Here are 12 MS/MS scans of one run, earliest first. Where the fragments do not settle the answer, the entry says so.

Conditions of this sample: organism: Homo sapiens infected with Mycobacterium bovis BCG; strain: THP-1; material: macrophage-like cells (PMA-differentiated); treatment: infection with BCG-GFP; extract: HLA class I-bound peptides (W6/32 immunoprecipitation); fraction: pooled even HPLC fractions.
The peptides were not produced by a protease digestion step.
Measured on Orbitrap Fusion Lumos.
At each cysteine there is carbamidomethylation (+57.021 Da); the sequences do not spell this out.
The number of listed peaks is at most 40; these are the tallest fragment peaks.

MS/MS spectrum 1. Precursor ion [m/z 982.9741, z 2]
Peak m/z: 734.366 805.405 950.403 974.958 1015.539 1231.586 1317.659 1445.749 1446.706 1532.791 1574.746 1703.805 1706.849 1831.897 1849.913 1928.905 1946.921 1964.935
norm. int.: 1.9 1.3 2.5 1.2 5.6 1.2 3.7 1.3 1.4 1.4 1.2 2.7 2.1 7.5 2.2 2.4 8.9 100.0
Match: (ac)-SESSSKSSQPLASKQEKD
Estimated probability: 99%
Precursor error: +0.1 ppm; Order not fixed by the main ion series: S1-E2, S7-Q9, P10-L11, S13-K14
Peak assignments:
* 734.366 = y_6
* 805.405 = y_7
* 950.403 = b_9
* 1015.539 = y_9
* 1231.586 = b_12
* 1317.659 = y_12
* 1445.749 = y_13
* 1446.706 = b_14
* 1532.791 = y_14
* 1574.746 = b_15
* 1703.805 = b_16
* 1706.849 = y_16
* 1831.897 = b_17
* 1964.935 = precursor

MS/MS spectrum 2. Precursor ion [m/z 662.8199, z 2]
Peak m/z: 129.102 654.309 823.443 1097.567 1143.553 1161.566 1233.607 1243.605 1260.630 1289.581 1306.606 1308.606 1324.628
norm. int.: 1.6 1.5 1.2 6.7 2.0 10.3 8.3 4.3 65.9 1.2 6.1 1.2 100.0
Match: M(ox)PQEERLSRY
Estimated probability: 60%
Not ruled out: other - 40%
Peak assignments:
* 654.309 = precursor-NH3++
* 823.443 = y_6
* 1143.553 = b_9
* 1324.628 = precursor

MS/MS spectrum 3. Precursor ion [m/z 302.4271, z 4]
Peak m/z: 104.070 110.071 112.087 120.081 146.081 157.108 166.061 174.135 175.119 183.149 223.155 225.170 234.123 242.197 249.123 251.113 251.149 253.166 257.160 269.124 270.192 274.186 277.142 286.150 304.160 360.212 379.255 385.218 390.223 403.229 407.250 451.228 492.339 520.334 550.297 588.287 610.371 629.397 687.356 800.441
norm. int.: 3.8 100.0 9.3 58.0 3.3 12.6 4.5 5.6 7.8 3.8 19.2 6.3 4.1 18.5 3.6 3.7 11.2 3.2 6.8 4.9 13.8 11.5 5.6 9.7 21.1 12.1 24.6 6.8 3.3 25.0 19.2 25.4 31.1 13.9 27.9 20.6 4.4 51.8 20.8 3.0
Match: RLHLHFERV
Estimated probability: 99%
Precursor error: +0.9 ppm; Order not fixed by the main ion series: R1-L2, R8-V9
Peak assignments:
* 110.071 = imm H
* 112.087 = imm R-NH3
* 120.081 = imm F
* 223.155 = int. LH-CO
* 242.197 = a_2
* 251.149 = int. LH
* 253.166 = b_2-NH3
* 257.160 = y_2-NH3
* 270.192 = b_2
* 274.186 = y_2
* 286.150 = int. ER
* 379.255 = a_3
* 385.218 = y_3-H2O
* 390.223 = b_3-NH3
* 403.229 = y_3
* 407.250 = b_3
* 492.339 = a_4
* 520.334 = b_4
* 550.297 = y_4
* 687.356 = y_5
* 800.441 = y_6

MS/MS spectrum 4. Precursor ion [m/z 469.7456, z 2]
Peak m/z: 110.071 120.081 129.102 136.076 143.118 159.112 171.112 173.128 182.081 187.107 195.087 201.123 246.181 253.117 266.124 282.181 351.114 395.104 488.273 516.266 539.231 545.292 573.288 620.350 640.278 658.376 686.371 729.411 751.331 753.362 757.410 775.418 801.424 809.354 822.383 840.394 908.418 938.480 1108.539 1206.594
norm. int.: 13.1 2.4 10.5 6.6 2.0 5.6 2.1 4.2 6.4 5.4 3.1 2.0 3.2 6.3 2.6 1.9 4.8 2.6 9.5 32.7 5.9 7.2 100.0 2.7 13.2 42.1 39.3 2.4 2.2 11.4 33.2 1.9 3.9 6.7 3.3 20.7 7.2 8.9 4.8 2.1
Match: HGALHGLAY
Estimated probability: 99%
Precursor error: -0.4 ppm; Order not fixed by the main ion series: L4-H5
Peak assignments:
* 110.071 = imm H
* 136.076 = imm Y
* 143.118 = int. GL-CO
* 171.112 = int. GL
* 182.081 = y_1
* 195.087 = b_2
* 253.117 = y_2
* 266.124 = b_3
* 488.273 = a_5
* 516.266 = b_5
* 545.292 = a_6
* 573.288 = b_6
* 658.376 = a_7
* 686.371 = b_7
* 729.411 = a_8
* 757.410 = b_8
* 801.424 = y_8
* 938.480 = precursor

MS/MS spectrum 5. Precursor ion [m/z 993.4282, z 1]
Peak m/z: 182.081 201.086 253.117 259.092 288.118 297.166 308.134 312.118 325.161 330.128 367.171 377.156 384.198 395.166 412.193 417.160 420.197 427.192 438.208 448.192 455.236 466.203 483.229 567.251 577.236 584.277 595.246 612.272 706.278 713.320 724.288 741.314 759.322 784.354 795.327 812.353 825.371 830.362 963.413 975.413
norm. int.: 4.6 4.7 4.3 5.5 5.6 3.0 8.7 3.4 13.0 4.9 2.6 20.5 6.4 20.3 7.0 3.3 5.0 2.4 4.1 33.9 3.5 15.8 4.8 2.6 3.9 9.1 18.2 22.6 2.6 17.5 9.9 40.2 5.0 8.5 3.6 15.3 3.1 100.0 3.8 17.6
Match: (pyro)-QGRSAEEAY
Estimated probability: 99%
Precursor error: +1.0 ppm; Order not fixed by the main ion series: Q1-G2
Peak assignments:
* 182.081 = y_1
* 201.086 = int. AE
* 253.117 = y_2
* 259.092 = int. EE
* 288.118 = int. SAE
* 297.166 = a_3
* 312.118 = int. AEE-H2O
* 325.161 = b_3
* 330.128 = int. AEE
* 384.198 = a_4
* 395.166 = b_4-NH3
* 412.193 = b_4
* 417.160 = int. SAEE
* 455.236 = a_5
* 466.203 = b_5-NH3
* 483.229 = b_5
* 584.277 = a_6
* 595.246 = b_6-NH3
* 612.272 = b_6
* 713.320 = a_7
* 724.288 = b_7-NH3
* 741.314 = b_7
* 784.354 = a_8
* 795.327 = b_8-NH3
* 812.353 = b_8
* 825.371 = y_7
* 975.413 = precursor-H2O

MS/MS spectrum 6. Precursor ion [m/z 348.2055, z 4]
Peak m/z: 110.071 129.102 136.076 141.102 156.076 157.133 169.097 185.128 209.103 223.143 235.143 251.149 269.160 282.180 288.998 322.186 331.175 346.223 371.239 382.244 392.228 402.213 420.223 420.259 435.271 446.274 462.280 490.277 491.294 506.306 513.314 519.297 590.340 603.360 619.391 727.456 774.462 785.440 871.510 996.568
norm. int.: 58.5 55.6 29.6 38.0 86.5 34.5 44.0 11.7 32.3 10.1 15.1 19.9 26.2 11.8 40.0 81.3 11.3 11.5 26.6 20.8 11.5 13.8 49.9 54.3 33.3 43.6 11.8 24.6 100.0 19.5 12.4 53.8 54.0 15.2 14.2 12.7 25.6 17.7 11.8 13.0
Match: AGKYVPAIAHLIH
Estimated probability: 99%
Precursor error: +0.0 ppm; Order not fixed by the main ion series: A1-Y4, V5-P6, A9-H10
Peak assignments:
* 110.071 = imm H
* 136.076 = imm Y
* 156.076 = y_1
* 235.143 = y_6+++
* 251.149 = y_2-H2O
* 269.160 = y_2
* 282.180 = int. PAI
* 322.186 = int. IAH
* 382.244 = y_3
* 392.228 = a_4
* 402.213 = b_4-H2O
* 420.223 = b_4
* 435.271 = int. IAHL
* 490.277 = int. PAIAH
* 590.340 = y_5
* 603.360 = int. PAIAHL
* 774.462 = y_7

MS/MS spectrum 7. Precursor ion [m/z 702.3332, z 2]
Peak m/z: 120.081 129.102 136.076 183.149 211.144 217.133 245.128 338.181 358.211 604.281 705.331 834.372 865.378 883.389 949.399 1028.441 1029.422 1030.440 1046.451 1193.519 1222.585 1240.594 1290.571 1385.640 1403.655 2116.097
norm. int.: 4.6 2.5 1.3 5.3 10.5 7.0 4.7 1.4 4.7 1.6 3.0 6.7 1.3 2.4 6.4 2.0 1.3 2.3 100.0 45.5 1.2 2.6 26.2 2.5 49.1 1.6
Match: LPFPDETHERY
Estimated probability: 99%
Precursor error: +0.1 ppm; Order not fixed by the main ion series: H8-E9
Peak assignments:
* 120.081 = imm F
* 136.076 = imm Y
* 183.149 = a_2
* 211.144 = b_2
* 217.133 = int. PF-CO
* 245.128 = int. PF
* 338.181 = y_2
* 358.211 = b_3
* 604.281 = y_4
* 705.331 = y_5
* 834.372 = y_6
* 949.399 = y_7
* 1028.441 = y_8-H2O
* 1029.422 = y_8-NH3
* 1046.451 = y_8
* 1193.519 = y_9
* 1222.585 = b_10
* 1290.571 = y_10
* 1403.655 = precursor

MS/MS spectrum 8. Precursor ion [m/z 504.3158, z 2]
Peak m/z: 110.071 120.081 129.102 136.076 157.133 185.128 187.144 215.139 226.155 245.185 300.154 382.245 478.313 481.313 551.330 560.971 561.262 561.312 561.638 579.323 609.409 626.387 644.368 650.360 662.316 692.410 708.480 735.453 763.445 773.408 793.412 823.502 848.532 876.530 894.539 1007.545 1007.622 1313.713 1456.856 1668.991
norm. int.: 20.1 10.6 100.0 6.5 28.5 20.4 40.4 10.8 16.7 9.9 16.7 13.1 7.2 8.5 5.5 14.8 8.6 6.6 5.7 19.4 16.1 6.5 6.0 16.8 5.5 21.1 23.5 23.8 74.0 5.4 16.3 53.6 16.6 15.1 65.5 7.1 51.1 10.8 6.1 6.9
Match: LADVKVHIL
Estimated probability: 99%
Precursor error: -0.5 ppm; Order not fixed by the main ion series: none
Peak assignments:
* 110.071 = imm H
* 157.133 = a_2
* 185.128 = b_2
* 245.185 = y_2
* 300.154 = b_3
* 382.245 = y_3
* 478.313 = int. KVHI
* 481.313 = y_4
* 609.409 = y_5
* 626.387 = b_6
* 708.480 = y_6
* 735.453 = a_7
* 763.445 = b_7
* 823.502 = y_7
* 848.532 = a_8
* 876.530 = b_8
* 894.539 = y_8
* 1007.622 = precursor

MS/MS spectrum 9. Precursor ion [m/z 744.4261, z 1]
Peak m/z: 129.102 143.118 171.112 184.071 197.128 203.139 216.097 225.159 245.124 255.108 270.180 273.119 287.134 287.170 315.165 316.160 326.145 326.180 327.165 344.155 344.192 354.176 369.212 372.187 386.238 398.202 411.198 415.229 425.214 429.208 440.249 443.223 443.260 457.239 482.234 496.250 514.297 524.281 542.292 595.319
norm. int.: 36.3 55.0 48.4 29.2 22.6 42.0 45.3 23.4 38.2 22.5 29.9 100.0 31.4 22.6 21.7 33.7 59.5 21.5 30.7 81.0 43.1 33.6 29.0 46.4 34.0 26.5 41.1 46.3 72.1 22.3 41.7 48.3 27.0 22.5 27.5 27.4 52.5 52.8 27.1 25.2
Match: GIVGSGAAL
Estimated probability: 80%
Not ruled out: GIVGGSAAL - 10%
Another sequence also explains some of the peaks.
Peak assignments (best match):
* 143.118 = a_2
* 171.112 = b_2
* 203.139 = y_2
* 270.180 = b_3
* 457.239 = y_6-H2O
* 514.297 = a_7
* 524.281 = b_7-H2O
* 542.292 = b_7
* 595.319 = b_8-H2O
Probable co-eluting peptide: TGGVGAVAL, charge 1, m/z 744.43; its peaks: b_3 216.097, b_4 315.165, b_5 372.187, b_6 443.223

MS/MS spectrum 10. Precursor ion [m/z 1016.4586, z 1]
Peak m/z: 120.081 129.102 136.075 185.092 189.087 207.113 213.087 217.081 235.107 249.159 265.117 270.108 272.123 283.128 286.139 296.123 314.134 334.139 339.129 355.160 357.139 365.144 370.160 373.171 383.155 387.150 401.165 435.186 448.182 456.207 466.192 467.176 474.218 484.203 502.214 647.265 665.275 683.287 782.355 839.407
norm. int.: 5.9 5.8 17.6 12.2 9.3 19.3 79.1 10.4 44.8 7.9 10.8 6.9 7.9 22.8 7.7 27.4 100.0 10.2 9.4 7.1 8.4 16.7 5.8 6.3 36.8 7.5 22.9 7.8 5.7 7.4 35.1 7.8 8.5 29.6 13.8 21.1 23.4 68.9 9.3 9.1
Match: YAVPDTSTY
Estimated probability: 99%
Precursor error: +1.5 ppm; Order not fixed by the main ion series: Y1-A2, P4-T6, T8-Y9
Peak assignments:
* 136.075 = imm Y
* 207.113 = a_2
* 235.107 = b_2
* 265.117 = y_2-H2O
* 283.128 = y_2
* 296.123 = int. PDT-H2O
* 314.134 = int. PDT
* 370.160 = y_3
* 401.165 = int. PDTS
* 502.214 = int. PDTST
* 665.275 = y_6-H2O
* 683.287 = y_6
* 782.355 = y_7

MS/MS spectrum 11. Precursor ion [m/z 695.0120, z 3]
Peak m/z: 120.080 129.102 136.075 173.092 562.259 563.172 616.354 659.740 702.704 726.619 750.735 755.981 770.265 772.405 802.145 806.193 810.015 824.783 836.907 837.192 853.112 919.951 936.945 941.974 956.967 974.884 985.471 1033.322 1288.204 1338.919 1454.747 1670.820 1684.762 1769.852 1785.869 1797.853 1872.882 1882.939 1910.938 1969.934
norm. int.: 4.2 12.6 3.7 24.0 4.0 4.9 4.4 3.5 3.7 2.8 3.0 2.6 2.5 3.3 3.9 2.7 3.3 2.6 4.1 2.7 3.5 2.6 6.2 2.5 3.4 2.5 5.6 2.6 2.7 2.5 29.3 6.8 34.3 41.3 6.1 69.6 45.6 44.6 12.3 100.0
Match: IPSDTDFRIYRDFGNIPG
Estimated probability: 90%
Precursor error: -1.4 ppm; Order not fixed by the main ion series: S3-D4, T5-D6, F7-N15, P17-G18
Peak assignments:
* 120.080 = imm F
* 136.075 = imm Y
* 173.092 = y_2
* 936.945 = y_16++
* 985.471 = y_17++
* 1454.747 = y_12
* 1670.820 = y_14
* 1769.852 = a_15
* 1797.853 = b_15
* 1872.882 = y_16
* 1882.939 = a_16
* 1910.938 = b_16
* 1969.934 = y_17

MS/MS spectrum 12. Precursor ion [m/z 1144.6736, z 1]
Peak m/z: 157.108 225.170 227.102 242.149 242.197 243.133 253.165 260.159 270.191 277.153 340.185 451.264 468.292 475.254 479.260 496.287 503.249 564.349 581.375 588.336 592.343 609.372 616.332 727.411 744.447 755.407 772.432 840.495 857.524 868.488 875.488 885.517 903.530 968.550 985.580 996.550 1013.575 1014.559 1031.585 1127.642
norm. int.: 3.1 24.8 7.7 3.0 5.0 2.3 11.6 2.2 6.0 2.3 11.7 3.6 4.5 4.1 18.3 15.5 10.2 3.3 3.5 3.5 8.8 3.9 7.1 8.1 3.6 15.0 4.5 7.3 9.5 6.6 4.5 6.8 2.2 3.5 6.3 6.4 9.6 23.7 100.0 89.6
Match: no reliable match